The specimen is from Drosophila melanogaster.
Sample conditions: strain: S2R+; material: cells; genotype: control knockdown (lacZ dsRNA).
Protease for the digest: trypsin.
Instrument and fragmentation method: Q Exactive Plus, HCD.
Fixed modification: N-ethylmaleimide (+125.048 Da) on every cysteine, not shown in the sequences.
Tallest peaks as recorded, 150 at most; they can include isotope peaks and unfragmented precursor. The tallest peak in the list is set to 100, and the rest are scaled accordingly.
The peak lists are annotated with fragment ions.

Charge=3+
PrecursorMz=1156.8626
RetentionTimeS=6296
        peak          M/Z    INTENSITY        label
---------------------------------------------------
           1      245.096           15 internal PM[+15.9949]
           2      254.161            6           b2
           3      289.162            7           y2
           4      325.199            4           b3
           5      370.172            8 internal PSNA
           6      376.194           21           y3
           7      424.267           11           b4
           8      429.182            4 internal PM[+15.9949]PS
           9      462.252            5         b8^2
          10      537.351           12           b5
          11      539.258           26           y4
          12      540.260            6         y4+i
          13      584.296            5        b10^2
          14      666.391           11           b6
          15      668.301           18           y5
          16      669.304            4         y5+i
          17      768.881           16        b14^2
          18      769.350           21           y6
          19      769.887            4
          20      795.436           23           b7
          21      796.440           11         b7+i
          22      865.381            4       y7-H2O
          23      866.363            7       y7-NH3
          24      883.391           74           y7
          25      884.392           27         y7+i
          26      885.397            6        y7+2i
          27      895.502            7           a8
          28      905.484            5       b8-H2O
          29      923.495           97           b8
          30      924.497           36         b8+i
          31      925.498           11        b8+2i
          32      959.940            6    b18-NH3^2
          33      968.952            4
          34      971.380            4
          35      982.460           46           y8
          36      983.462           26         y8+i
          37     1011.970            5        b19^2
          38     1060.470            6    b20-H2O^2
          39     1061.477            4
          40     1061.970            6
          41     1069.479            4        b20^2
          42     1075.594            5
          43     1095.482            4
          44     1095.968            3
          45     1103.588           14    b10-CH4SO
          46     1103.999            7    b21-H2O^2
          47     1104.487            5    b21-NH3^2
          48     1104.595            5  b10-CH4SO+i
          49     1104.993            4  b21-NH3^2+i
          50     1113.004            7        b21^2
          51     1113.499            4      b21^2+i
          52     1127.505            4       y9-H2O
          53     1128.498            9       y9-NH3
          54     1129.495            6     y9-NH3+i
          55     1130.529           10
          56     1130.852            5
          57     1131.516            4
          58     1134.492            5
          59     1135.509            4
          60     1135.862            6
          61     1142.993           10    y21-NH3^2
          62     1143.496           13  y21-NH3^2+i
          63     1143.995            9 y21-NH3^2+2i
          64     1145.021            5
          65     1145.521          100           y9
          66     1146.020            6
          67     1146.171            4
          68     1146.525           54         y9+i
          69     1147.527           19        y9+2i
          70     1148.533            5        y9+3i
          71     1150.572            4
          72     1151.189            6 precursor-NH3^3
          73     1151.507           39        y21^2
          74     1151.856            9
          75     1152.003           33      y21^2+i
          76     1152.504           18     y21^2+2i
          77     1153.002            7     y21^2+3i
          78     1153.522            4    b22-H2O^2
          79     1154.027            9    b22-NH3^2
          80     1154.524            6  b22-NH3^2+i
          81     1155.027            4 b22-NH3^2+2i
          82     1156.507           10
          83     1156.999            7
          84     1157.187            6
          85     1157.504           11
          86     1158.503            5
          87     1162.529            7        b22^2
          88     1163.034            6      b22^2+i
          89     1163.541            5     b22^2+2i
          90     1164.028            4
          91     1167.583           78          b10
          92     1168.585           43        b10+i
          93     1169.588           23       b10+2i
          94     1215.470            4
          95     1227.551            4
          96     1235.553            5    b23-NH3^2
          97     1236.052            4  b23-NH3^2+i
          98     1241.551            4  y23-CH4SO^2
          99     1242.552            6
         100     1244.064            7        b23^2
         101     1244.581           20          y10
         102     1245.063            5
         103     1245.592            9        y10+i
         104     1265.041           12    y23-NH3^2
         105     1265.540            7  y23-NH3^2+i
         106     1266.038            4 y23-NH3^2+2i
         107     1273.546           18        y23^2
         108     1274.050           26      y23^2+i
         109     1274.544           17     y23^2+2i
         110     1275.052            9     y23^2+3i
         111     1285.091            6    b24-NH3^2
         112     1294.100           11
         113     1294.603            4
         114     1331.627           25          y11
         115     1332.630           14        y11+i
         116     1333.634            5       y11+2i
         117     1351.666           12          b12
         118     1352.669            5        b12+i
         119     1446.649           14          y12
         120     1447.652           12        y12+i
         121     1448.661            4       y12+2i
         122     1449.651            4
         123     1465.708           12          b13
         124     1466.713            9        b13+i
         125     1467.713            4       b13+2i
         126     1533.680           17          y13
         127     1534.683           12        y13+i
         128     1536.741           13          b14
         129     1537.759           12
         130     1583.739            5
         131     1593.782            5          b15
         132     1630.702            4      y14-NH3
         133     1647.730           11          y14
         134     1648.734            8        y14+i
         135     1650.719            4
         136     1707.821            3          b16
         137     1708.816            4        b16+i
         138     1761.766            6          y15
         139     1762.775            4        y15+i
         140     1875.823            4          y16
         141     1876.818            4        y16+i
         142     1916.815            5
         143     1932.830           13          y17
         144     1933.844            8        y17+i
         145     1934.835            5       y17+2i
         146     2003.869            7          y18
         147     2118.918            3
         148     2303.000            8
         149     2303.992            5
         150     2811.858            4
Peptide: RPAVIEEQPM[+15.9949]PSNAGNNNSDSVYVNTEYSNR
Match probability: 99%
Mods: oxidation on M10
Formula: C143H222N44O55S
Calculated monoisotopic mass: 3467.5648 Da
From protein: Protein daughter of sevenless (dos, Q9VZZ9)
Position in protein: 180-210
Neutral mass: 3467.566 Da